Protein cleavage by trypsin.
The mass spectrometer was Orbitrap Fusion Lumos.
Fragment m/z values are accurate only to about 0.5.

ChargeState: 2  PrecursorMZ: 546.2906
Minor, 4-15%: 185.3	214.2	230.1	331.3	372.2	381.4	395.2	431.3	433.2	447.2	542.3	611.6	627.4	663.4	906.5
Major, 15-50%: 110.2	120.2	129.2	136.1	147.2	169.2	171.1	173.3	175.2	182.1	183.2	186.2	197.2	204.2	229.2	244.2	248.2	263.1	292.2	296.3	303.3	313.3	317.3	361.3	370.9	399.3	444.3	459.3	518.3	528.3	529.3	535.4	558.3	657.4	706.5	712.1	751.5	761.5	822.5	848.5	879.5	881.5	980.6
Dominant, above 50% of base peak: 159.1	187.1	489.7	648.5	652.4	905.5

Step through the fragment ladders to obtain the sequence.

For precursor m/z 546.2906 and charge 2+: neutral mass 1090.567 Da.

The y-ion series, read from the C-terminus, with a start of 19.018 (water plus a proton):
y1 147.2: +128.2 = K/Q
y2 204.2: +57.0 = G
y3 317.3: +113.1 = L/I
y? 535.4: +218.1 = a gap that could be A + F, or A + M(+15.99), or M + S
y? 648.5: +113.1 = L/I
y? 761.5: +113.0 = L/I
y? 848.5: +87.0 = S
y? 905.5: +57.0 = G
From the final y ion to the full peptide (MH+): 186.1 = a gap that could be W, or A + D, or E + G, or S + V

From the N-terminus, the b series, with one proton (1.007) as its origin:
b? 187.1: +186.1 = a gap that could be W, or A + D, or E + G, or S + V
b? 244.2: +57.1 = G
b? 331.3: +87.1 = S
b? 444.3: +113.0 = L/I

Reading, N- to C-terminus: {186.1}GSLL{218.1}LG(K/Q) (unresolved stretches are given as masses). Each L may be isoleucine.

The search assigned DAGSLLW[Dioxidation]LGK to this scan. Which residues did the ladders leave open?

Gap 186.1 -> DA (186.064)
Gap 218.1 -> W[Dioxidation] (218.069)
Total: 1090.566 Da calculated, 1090.567 Da from the precursor.

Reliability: 0.90
Fragment matches: y1 147.2; y2 204.2; y3 317.3; y4 535.4; y5 648.5; y6 761.5; y6²⁺ 381.4; y7 848.5; y8 905.5; b2 187.1; b3 244.2; b4 331.3; b5 444.3; y1-H2O 129.2; y2-H2O 186.2; y4-NH3 518.3; b2-H2O 169.2; b4-H2O 313.3; a2 159.1; a4 303.3; y8 isotope 906.5